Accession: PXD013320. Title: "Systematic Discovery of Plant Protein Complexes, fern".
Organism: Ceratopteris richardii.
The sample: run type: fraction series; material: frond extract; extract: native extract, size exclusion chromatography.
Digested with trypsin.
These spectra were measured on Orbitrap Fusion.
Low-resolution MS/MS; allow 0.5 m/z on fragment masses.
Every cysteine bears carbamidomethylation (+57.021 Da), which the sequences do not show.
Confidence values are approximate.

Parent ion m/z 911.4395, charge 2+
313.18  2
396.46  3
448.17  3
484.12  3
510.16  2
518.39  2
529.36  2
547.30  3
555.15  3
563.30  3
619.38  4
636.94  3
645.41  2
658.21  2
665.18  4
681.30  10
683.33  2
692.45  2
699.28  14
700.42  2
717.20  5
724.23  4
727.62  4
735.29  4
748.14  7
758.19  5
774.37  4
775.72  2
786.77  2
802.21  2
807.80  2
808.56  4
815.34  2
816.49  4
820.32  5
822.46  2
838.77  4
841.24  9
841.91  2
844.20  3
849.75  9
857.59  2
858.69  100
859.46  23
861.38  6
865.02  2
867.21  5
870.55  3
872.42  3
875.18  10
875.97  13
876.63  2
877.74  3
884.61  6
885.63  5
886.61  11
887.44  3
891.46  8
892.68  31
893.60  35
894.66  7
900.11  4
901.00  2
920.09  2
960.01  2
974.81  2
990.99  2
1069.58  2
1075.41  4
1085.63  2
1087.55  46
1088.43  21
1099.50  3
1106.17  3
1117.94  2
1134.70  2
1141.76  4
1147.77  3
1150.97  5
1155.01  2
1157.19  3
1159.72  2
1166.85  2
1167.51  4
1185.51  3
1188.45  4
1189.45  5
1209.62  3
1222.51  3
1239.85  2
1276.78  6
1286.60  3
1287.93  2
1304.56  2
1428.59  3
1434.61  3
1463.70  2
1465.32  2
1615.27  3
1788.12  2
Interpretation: AVTSSTSTPEIETEGNAK, probability 99%
Modifications: none
Monoisotopic mass: 1820.8640 Da
Mass error: +0.3 ppm
Bond coverage: 9 of 17
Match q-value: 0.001
Residues whose order the peaks leave open: V2-S4, S5-T6, P9-E10, E14-K18
Fragment ions: y6 (619.38), y7 (748.14), y8 (861.38), y10 (1087.55), y11 (1188.45), y14 (1463.70), y17^2 (875.97), b6 (547.30), b8 (735.29), b13 (1304.56), y10-H2O (1069.58), b8-H2O (717.20), b12-H2O (1185.51), b13-H2O (1286.60), y10+i (1088.43)